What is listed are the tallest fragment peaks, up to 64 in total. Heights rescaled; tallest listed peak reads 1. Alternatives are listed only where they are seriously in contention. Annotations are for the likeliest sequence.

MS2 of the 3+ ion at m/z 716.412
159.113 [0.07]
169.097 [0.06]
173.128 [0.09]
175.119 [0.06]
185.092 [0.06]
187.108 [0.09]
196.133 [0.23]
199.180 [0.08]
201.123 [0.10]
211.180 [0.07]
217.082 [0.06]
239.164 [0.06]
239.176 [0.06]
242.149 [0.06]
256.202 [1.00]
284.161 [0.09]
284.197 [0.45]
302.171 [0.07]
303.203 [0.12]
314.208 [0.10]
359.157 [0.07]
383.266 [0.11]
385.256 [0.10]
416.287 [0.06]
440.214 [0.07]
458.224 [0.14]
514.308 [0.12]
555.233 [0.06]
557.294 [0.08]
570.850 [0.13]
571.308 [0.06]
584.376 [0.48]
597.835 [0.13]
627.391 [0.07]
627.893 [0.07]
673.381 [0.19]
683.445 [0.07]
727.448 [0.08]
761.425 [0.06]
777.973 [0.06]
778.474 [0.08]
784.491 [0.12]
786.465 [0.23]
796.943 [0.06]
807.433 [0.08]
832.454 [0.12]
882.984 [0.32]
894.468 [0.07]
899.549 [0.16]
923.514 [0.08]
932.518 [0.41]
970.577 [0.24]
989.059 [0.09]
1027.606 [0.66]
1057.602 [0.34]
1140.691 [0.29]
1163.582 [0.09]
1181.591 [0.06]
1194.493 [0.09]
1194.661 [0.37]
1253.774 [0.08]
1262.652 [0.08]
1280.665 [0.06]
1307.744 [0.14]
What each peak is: int PA at 169.097; int VT-CO at 173.128; int VT at 201.123; int ALG at 242.149; a2 at 256.202; b2 at 284.197; y3 at 303.203; int LVT at 314.208; int TAAD at 359.157; b3 at 383.266; y4 at 416.287; y6 at 584.376; y11++ at 597.835; y7 at 683.445; y14++ at 761.425; y8 at 784.491; y15++ at 796.943; y16++ at 832.454; y17++ at 882.984; y18-H2O++ at 923.514; y18++ at 932.518; y9 at 970.577; y19++ at 989.059; y10 at 1057.602; y11 at 1194.661; y12 at 1307.744
Interpretation: (+57.02)-ILVTAADVIHSWTVPALGVK 0.70; none of these 0.30
Observed mass: 2146.214 Da

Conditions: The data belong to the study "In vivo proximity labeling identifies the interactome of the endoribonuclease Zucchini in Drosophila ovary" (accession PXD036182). The sample is from Drosophila melanogaster. Recorded for this sample: material: ovary; genotype: transgenic Zucchini-TurboID; treatment: bait: Zucchini-TurboID; extract: streptavidin-enriched biotinylated peptides. Enzyme used for proteolysis: trypsin. The fragmentation method was HCD, and the measurements were made on Orbitrap Eclipse.